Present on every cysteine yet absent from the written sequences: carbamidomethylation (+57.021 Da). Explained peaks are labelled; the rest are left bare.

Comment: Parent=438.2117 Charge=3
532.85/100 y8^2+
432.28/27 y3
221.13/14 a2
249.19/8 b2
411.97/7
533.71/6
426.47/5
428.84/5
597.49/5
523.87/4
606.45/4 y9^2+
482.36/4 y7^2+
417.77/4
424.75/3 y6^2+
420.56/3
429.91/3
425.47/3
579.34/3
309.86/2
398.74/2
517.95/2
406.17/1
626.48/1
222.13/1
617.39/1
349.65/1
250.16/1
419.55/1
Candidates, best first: {"TFTDTEWEKR": "99%"}
Mods: none | Precursor error: +2.8 ppm | Backbone bonds with an ion: 5 of 9 | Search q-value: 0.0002 | Precursor neutral mass: 1311.613 Da

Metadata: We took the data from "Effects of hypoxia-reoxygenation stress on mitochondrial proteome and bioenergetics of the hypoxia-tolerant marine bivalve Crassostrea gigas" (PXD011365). Organism: Magallana gigas. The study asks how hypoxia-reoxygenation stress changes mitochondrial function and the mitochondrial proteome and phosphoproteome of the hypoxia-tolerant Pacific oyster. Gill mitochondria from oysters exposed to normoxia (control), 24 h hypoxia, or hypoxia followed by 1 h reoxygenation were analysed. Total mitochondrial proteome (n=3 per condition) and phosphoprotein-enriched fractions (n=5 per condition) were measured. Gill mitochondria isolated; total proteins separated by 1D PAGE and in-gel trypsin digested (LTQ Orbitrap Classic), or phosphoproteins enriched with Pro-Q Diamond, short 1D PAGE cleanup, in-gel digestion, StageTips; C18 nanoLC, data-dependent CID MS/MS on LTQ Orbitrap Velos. Recorded for this sample: material: gill mitochondria; extract: phosphoprotein-enriched mitochondrial proteins. The proteins were cleaved with trypsin. Fragment m/z values are accurate only to about 0.5.